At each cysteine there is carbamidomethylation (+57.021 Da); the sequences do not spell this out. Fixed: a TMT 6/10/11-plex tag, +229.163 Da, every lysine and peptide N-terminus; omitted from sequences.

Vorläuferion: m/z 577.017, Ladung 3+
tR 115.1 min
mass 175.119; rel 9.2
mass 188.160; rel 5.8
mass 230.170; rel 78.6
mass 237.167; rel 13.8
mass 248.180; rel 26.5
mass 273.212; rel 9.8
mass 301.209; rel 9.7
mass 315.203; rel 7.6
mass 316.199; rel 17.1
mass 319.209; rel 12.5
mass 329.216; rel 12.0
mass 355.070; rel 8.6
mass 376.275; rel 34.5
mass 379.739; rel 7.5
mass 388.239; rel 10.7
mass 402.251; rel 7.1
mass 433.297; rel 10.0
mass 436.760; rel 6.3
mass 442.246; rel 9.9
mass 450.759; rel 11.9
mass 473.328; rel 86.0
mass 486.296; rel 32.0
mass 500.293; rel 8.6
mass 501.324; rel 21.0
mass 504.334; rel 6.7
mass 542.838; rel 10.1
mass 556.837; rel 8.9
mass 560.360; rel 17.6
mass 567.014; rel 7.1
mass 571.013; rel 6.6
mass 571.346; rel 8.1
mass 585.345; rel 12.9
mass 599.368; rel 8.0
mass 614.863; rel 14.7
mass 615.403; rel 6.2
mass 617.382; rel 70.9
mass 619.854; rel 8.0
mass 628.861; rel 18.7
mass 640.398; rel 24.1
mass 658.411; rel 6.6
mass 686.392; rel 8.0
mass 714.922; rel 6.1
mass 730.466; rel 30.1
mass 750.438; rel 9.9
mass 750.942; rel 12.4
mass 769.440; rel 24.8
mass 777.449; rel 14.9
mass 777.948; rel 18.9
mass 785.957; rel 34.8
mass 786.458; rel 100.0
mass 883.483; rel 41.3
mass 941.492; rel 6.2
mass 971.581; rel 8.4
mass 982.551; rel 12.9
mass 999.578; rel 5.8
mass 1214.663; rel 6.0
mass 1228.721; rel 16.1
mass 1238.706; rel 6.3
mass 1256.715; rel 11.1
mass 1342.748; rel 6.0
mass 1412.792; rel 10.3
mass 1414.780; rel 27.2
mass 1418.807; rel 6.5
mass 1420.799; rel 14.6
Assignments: 376.275 (y1), 473.328 (y2), 237.167 (y2 2+), 560.360 (y3), 617.382 (y4), 730.466 (y5), 1228.721 (y9), 614.863 (y9 2+), 714.922 (y11 2+), 301.209 (b1), 388.239 (b2), 501.324 (b3), 329.216 (b4 2+), 450.759 (b6 2+), 999.578 (b7), 500.293 (b7 2+), 556.837 (b8 2+), 585.345 (b9 2+), 1256.715 (b10), 628.861 (b10 2+), 599.368 (y4-H2O), 640.398 (b4-NH3), 769.440 (b5-NH3), 883.483 (b6-NH3), 442.246 (b6-NH3 2+), 982.551 (b7-NH3), 1238.706 (b10-H2O), 619.854 (b10-H2O 2+), 273.212 (a1), 971.581 (a7), 571.013 (parent-H2O 3+), 571.346 (parent-NH3 3+), 230.170 (cleaved tag)
Proposed peptides:
1. ASLRENVLGSPK 99%
Elemental formula: C70[13C]8H135N19[15N]2O22; Calculated monoisotopic mass: 1728.0300 Da; Share of listed intensity explained: 59%; Cleavages seen: 10 of 11; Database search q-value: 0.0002; Organism: Homo sapiens; Neutral mass: 1728.029 Da

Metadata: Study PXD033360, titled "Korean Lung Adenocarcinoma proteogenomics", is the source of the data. The sample analysed here came from Homo sapiens. Experimental condition: material: lung tissue; clinical group: never-smoker lung adenocarcinoma without EGFR or ALK alteration; extract: tryptic peptides, high-pH reversed-phase fraction, global proteome; fraction: 10. Cleaved with trypsin. Mass spectrometer: Q Exactive. Fragmentation method: HCD.